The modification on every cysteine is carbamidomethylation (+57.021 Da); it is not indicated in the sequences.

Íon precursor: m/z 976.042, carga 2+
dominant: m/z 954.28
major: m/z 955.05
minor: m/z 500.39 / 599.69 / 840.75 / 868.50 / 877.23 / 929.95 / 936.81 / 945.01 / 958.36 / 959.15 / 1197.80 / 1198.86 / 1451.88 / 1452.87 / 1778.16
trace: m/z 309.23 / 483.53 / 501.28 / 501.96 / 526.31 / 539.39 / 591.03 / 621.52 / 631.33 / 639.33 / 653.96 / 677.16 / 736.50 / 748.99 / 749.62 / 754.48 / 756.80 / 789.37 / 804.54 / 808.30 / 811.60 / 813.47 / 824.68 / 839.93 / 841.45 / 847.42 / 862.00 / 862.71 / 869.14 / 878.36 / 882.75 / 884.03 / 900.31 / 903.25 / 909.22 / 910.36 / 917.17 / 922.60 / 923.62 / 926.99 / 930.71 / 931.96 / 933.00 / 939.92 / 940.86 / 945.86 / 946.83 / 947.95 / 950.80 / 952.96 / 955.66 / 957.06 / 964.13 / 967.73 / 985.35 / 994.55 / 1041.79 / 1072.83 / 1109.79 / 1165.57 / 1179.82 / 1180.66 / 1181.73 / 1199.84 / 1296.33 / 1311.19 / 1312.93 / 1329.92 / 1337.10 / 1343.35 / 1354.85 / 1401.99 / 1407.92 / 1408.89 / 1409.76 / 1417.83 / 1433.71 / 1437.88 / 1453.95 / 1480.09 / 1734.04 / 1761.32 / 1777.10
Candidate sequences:
  TPQQALDAAVQRGDVLLR [confident]
Mods: none | Explained intensity: 21% | Bonds covered: 4 of 17 | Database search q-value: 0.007 | Neutral mass: 1950.069 Da | Residues the ladder does not order: T1-P2, Q3-D7, A8-D14, V15-L17
Peaks accounted for:
  500.39 y4
  1197.80 y11
  599.69 y11(2+)
  877.23 y16(2+)
  754.48 b7
  1451.88 b14
  1777.10 b17
  811.60 y7-17
  1109.79 y10-17
  1179.82 y11-18
  1407.92 y13-18
  1408.89 y13-17
  736.50 b7-18
  501.28 y4+i
  1180.66 y11-18+i
  1198.86 y11+i
  1409.76 y13-17+i

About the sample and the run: Proteolysis: trypsin. Tandem mass spectra were obtained on LTQ Orbitrap Elite by means of CID fragmentation. Low-resolution MS/MS; allow 0.5 m/z on fragment masses.